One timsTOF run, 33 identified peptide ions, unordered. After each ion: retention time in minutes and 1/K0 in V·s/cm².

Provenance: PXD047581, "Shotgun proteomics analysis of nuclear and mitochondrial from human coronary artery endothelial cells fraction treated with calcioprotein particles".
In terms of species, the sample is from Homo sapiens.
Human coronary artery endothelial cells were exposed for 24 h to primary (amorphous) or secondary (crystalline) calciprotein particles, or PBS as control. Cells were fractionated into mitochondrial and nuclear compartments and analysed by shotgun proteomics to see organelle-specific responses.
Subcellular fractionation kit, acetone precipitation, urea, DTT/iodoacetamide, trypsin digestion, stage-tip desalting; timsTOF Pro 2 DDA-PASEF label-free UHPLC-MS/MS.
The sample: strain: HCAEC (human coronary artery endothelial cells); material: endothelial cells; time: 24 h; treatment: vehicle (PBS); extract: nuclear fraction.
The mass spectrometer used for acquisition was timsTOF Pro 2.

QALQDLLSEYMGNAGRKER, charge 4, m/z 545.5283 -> 1/K0 0.804, RT 39.6 min
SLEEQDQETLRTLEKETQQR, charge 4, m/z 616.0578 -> 1/K0 0.856, RT 28.8 min
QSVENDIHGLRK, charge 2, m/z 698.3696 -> 1/K0 0.991, RT 10.2 min
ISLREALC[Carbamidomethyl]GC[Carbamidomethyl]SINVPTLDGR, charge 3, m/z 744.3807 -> 1/K0 0.876, RT 41.8 min
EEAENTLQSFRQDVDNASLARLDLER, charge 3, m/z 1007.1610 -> 1/K0 1.189, RT 41.7 min
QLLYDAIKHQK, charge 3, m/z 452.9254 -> 1/K0 0.750, RT 15.4 min
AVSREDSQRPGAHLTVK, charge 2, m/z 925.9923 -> 1/K0 1.134, RT 8.5 min
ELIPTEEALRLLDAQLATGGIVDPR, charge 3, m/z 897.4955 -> 1/K0 1.121, RT 52.1 min
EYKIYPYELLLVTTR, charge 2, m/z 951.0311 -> 1/K0 1.161, RT 47.0 min
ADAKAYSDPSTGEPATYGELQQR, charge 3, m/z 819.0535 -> 1/K0 0.926, RT 19.7 min
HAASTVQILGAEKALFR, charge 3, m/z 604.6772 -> 1/K0 0.938, RT 31.9 min
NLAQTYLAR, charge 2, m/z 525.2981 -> 1/K0 0.882, RT 20.0 min
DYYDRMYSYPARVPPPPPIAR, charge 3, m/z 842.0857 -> 1/K0 0.994, RT 34.0 min
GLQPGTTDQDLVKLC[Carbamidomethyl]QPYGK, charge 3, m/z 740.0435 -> 1/K0 0.975, RT 29.6 min
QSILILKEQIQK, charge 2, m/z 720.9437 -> 1/K0 1.014, RT 25.5 min
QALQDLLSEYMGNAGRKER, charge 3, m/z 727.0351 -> 1/K0 0.938, RT 39.5 min
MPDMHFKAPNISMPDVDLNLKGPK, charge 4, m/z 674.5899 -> 1/K0 0.934, RT 41.9 min
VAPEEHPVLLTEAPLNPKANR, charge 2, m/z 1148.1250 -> 1/K0 1.279, RT 26.7 min
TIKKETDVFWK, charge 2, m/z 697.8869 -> 1/K0 0.990, RT 16.0 min
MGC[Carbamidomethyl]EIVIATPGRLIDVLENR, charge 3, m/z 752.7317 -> 1/K0 0.914, RT 48.4 min
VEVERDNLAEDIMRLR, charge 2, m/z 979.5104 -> 1/K0 1.186, RT 35.1 min
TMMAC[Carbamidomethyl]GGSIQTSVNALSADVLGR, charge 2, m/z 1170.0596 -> 1/K0 1.269, RT 46.0 min
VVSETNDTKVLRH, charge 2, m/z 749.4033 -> 1/K0 1.026, RT 9.2 min
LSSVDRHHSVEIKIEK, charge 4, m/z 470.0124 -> 1/K0 0.798, RT 11.5 min
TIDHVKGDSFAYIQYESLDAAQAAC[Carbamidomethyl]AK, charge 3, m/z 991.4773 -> 1/K0 1.058, RT 34.6 min
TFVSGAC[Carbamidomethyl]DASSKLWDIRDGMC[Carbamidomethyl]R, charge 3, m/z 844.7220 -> 1/K0 1.064, RT 34.9 min
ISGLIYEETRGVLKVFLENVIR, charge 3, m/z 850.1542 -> 1/K0 1.014, RT 52.4 min
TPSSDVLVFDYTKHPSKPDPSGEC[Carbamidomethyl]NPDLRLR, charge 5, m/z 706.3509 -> 1/K0 0.986, RT 29.9 min
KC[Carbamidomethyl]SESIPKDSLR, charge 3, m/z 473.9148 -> 1/K0 0.856, RT 9.1 min
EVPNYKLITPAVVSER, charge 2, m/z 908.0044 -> 1/K0 1.117, RT 32.3 min
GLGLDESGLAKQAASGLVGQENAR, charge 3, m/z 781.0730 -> 1/K0 1.062, RT 36.0 min
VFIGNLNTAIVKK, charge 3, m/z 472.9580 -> 1/K0 0.780, RT 29.7 min
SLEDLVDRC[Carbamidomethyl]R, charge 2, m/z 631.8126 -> 1/K0 0.944, RT 22.3 min